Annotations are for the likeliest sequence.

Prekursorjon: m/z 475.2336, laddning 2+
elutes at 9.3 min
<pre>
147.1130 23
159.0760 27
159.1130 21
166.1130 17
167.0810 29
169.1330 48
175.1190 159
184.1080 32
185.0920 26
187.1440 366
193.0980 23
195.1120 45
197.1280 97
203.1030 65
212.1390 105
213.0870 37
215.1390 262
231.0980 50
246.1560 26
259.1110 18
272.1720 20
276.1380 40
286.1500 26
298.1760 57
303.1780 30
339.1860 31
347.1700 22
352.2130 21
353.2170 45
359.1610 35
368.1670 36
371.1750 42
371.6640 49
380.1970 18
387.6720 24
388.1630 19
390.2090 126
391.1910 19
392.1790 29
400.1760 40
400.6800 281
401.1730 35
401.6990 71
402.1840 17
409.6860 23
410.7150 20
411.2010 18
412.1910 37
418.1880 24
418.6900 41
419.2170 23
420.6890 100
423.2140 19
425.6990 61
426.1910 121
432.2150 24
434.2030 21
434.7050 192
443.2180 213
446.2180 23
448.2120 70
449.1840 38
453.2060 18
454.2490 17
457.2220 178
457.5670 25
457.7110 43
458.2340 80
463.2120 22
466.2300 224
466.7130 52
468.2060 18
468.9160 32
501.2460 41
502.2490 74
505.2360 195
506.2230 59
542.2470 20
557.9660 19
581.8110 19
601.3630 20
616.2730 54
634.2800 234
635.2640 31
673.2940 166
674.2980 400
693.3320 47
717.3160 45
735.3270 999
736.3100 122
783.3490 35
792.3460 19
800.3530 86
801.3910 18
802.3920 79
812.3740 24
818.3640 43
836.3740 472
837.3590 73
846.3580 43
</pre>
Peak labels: y1 (175.1190) | TT-H2O internal (185.0920) | a2 (187.1440) | b2-H2O (197.1280) | TT internal (203.1030) | TE-H2O internal (213.0870) | b2 (215.1390) | TE internal (231.0980) | y2-NH3 (286.1500) | b3-H2O (298.1760) | y2 (303.1780) | y6-H2O²⁺ (359.1610) | y6²⁺ (368.1670) | y3 (390.2090) | y7-H2O²⁺ (409.6860) | y7²⁺ (418.6900) | precursor-H2O²⁺ (466.2300) | y4 (505.2360) | b5-H2O (542.2470) | y5-H2O (616.2730) | y5 (634.2800) | y6-H2O (717.3160) | y6 (735.3270) | y7-H2O (818.3640) | y7 (836.3740)
Peptide: ITTEDSQR
How sure: near certain
Mods: none
Calculated monoisotopic mass: 948.4512 Da
Mass error: +1.5 ppm
Explained intensity: 48%
Bonds covered: 7 of 7
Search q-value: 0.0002
Protein's organism: Toxoplasma gondii
Precursor neutral mass: 948.453 Da
Order not shown by the fragments: none

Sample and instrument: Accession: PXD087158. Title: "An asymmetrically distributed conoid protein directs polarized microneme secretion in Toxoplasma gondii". Derived from Toxoplasma gondii ME49. Proximity-labelling proteomics in Toxoplasma gondii to map protein neighbourhoods of the inner conoid. CF5-TurboID samples were compared with cytosolic TurboID controls, and N- and C-terminal ICAT TurboID fusions were compared with matching controls, with two to three biological replicates each. Sample conditions: extract: streptavidin enrichment of biotinylated proteins, in-gel tryptic digest. The protease here was trypsin.